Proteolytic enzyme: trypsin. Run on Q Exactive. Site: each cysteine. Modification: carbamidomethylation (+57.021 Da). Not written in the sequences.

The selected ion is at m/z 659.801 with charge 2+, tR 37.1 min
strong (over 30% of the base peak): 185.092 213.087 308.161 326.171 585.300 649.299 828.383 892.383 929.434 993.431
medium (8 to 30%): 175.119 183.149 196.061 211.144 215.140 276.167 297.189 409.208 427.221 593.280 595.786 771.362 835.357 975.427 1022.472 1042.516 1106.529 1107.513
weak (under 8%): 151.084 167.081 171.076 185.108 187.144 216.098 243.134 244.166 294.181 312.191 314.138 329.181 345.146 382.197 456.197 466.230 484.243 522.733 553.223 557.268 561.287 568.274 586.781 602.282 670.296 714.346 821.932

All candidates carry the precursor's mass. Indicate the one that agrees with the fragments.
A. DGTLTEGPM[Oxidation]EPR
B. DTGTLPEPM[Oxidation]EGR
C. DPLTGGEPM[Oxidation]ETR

Candidate C: DPLTGGEPM[Oxidation]ETR. In terms of matched b and y ions, the counts are 3 for A, 2 for B and 13 for C.

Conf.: near certain, 99%
Peak annotations: 175.12 y1, 183.15 int PL-CO, 185.09 a2, 187.14 int LT-CO, 211.14 int PL, 213.09 b2, 215.14 int LT, 216.10 int TGG, 276.17 y2, 294.18 int PLT-H2O, 308.16 b3-H2O, 312.19 int PLT, 326.17 b3, 329.18 int LTGG, 409.21 b4-H2O, 427.22 b4, 466.23 b5-H2O, 484.24 b5, 585.30 y5-CH4SO, 593.28 y11-H2O^2, 602.28 y11^2, 649.30 y5, 670.30 b7, 714.35 y6-CH4SO, 771.36 y7-CH4SO, 828.38 y8-CH4SO, 835.36 y7, 892.38 y8, 929.43 y9-CH4SO, 975.43 y9-H2O, 993.43 y9, 1042.52 y10-CH4SO, 1106.53 y10